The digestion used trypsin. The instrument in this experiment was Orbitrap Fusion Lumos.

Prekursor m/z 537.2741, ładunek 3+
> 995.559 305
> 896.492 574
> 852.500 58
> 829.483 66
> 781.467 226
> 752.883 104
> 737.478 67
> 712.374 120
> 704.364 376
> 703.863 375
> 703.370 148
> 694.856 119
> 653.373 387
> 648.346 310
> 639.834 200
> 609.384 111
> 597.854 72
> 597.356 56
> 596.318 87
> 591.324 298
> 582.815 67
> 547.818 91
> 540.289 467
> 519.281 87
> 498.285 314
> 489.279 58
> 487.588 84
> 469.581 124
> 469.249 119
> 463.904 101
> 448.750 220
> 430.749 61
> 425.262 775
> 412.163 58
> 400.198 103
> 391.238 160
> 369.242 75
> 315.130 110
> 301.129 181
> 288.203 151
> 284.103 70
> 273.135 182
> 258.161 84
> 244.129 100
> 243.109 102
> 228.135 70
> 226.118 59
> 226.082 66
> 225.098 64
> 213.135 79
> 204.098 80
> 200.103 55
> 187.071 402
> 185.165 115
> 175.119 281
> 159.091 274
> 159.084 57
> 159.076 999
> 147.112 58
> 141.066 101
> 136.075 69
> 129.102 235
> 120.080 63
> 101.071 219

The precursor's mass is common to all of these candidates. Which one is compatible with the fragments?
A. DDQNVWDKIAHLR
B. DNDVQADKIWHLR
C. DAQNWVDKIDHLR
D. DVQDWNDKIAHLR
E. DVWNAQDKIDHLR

C (DAQNWVDKIDHLR). Ion types: b and y; matched: 8 for A, 4 for B, 17 for C, 8 for D and 10 for E.

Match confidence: 0.99
Matched peaks: 101.071 is imm. Q | 159.076 is a2 | 159.091 is imm. W | 175.119 is y1 | 187.071 is b2 | 200.103 is internal AQ | 213.135 is y3^2+ | 243.109 is internal QN | 244.129 is internal DK | 273.135 is internal NW-CO | 288.203 is y2 | 301.129 is internal NW | 315.130 is b3 | 391.238 is y6^2+ | 400.198 is internal NWV | 425.262 is y3 | 448.750 is y7^2+ | 489.279 is y8-H2O^2+ | 498.285 is y8^2+ | 540.289 is y4 | 582.815 is y9-NH3^2+ | 591.324 is y9^2+ | 639.834 is y10-NH3^2+ | 648.346 is y10^2+ | 653.373 is y5 | 703.370 is y11-H2O^2+ | 703.863 is y11-NH3^2+ | 704.364 is y11-NH3^2+ 13C | 712.374 is y11^2+ | 781.467 is y6 | 896.492 is y7 | 995.559 is y8